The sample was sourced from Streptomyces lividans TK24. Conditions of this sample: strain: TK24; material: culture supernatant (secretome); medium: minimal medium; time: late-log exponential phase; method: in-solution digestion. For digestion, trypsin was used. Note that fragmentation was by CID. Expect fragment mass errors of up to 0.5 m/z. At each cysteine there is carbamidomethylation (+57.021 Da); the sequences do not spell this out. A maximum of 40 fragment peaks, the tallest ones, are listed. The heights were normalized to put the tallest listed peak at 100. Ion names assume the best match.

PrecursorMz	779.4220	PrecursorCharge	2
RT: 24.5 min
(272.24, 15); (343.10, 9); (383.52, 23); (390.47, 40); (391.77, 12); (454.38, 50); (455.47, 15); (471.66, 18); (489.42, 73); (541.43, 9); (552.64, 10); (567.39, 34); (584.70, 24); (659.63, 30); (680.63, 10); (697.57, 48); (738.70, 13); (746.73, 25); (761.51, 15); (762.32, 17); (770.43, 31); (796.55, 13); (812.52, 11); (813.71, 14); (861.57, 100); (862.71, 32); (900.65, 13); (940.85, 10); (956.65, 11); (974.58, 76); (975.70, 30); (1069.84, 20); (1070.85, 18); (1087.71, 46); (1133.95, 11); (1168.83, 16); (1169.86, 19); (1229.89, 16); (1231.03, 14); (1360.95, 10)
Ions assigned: 390.47 -> y3, 489.42 -> y4, 659.63 -> y6, 746.73 -> y7, 861.57 -> y8, 974.58 -> y9, 1087.71 -> y10, 1229.89 -> y12, 697.57 -> b7, 812.52 -> b8, 956.65 -> b10, 1069.84 -> b11, 1168.83 -> b12, 272.24 -> y2-NH3, 383.52 -> b4-NH3, 454.38 -> b5-NH3, 567.39 -> b6-NH3, 471.66 -> b5 or y4-H2O, 584.70 -> b6 or y5-H2O, 770.43 -> parent-H2O²⁺, 455.47 -> b5-NH3+i, 862.71 -> y8+i, 975.70 -> y9+i, 1231.03 -> y12+i
Putative peptide: QAEAALLDSGIVTNR 0.90
Theoretical neutral mass: 1556.8158 Da; Mass error: +8.7 ppm; Bond coverage: 9 of 14; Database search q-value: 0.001; Stretches of unproven order: Q1-E3, T13-R15